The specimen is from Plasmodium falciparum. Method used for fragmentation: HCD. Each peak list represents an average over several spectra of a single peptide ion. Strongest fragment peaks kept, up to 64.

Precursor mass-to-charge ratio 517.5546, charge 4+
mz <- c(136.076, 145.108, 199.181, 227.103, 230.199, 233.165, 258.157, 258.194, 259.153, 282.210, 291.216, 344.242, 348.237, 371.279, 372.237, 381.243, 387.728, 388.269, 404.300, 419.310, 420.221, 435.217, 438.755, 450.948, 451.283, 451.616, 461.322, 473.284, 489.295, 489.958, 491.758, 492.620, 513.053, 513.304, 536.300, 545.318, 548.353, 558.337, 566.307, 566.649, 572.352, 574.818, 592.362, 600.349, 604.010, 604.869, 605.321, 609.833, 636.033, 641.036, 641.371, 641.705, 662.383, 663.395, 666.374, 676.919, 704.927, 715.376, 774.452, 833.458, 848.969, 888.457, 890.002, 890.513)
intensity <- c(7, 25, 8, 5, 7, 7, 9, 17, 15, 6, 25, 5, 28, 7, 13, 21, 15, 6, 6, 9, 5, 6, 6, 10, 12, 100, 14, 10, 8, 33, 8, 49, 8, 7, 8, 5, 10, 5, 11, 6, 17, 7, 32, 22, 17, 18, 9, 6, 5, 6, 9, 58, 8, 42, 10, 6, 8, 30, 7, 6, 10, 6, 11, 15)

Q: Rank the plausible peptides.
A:
  (+144.10)-LINDDTK(+144.10)K(+144.10)DMLGK(+144.10) | 99%

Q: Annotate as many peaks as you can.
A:
  145.11 cleaved tag
  230.20 a1
  258.19 b1
  291.22 y1
  348.24 y2
  371.28 b2
  451.62 y8+++
  461.32 y3
  489.96 y9+++
  492.62 b9+++
  513.05 precursor-H2O++++
  513.30 precursor-NH3++++
  536.30 b10+++
  572.35 a4
  592.36 y4
  600.35 b4
  604.01 y12+++
  676.92 y8++
  715.38 b5
  848.97 y11++

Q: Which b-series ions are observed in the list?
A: b1, b2, b4, b5, b9 and b10.

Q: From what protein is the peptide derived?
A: Merozoite surface protein 1 (MSP1, Q8I0U8), residues 1567 to 1579.

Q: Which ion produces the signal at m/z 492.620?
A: m/z 492.620 = b9+++; the first 9 residues (LINDDTKKD), charge 3+.

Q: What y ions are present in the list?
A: y1, y2, y3, y4, y8, y9, y11 and y12.